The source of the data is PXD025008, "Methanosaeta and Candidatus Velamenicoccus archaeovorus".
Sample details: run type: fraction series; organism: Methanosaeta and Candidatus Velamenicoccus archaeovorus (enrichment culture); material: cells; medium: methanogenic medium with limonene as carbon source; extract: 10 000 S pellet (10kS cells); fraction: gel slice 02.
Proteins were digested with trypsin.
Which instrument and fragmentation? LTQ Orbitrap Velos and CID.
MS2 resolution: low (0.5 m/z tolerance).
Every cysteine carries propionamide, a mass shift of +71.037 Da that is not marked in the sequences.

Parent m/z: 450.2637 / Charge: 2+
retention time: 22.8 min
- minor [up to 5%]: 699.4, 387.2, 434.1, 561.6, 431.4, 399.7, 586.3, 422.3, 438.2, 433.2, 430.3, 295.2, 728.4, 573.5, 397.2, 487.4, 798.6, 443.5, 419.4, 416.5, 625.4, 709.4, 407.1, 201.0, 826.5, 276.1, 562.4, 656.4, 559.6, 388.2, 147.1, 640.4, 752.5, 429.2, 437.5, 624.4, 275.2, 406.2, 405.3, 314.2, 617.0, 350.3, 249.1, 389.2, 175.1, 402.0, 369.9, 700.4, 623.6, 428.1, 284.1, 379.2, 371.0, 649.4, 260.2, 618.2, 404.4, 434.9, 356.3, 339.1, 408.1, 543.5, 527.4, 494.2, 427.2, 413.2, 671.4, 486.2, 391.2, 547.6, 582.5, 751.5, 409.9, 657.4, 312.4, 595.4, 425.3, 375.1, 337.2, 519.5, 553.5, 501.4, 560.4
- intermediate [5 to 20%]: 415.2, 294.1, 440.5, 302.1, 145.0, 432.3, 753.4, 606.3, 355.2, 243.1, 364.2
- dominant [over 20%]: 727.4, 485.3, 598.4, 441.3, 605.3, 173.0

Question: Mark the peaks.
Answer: y_6 = 727.4, y_4 = 485.3, y_5 = 598.4, prec-H2O^2 = 441.3, b_2 = 173.0, b_4 = 415.2, b_3 = 302.1, a_2 = 145.0, b_7 = 753.4, y_4^2 = 243.1, y_6^2 = 364.2, a_4 = 387.2, y_7^2 = 399.7, y_6 13C = 728.4, b_4-H2O = 397.2, y_7 = 798.6, b_6 = 625.4, y_6-H2O = 709.4, y_4 13C = 486.2

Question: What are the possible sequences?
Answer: {"TAEIPIQK": 0.99}